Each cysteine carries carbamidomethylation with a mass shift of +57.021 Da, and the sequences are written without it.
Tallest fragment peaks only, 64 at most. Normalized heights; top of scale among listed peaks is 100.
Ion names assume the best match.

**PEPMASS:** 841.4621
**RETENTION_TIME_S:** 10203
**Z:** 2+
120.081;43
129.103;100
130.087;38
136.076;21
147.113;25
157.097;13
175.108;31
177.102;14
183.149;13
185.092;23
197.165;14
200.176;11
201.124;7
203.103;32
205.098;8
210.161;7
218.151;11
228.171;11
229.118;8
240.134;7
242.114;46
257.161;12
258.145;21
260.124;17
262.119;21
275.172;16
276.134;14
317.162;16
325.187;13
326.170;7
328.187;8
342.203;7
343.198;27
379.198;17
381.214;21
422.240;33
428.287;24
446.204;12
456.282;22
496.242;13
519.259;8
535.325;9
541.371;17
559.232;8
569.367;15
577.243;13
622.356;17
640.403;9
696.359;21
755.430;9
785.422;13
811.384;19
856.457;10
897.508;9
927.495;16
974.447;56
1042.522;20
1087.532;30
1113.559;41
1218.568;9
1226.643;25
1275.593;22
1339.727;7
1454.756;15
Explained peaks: 147.113: y1, 275.172: y2, 422.240: y3, 535.325: y4, 622.356: y5, 785.422: y6, 856.457: y7, 927.495: y8, 1042.522: y9, 1113.559: y10, 1226.643: y11, 1339.727: y12, 1454.756: y13, 228.171: b2, 343.198: b3, 456.282: b4, 569.367: b5, 640.403: b6, 755.430: b7, 897.508: b9, 129.103: y1-H2O, 130.087: y1-NH3, 257.161: y2-H2O, 258.145: y2-NH3, 210.161: b2-H2O, 325.187: b3-H2O, 326.170: b3-NH3, 200.176: a2, 428.287: a4, 541.371: a5, 201.124: internal SI, 229.118: internal DI, 276.134: internal FQ, 328.187: internal VDI, 342.203: internal DII, 120.081: immonium F, 136.076: immonium Y
Ranking:
1. KVDIIADAAYSIFQK, 99%
Mods: none
Molecular formula: C78H124N18O23
Monoisotopic mass: 1680.9087 Da
Error: +0.6 ppm
Intensity explained: 58%
Cleavages seen: 13 of 14
Protein: Hydroxysteroid dehydrogenase-like protein 2 (HSDL2, Q6YN16)
Location: 220-234
Taxon: Homo sapiens
Order taken from the database: K1-V2

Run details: The sample originates from Homo sapiens. Conditions of this sample: method: Q Exactive, LC-MS/MS. Protease used: trypsin. The experiment used HCD for fragmentation.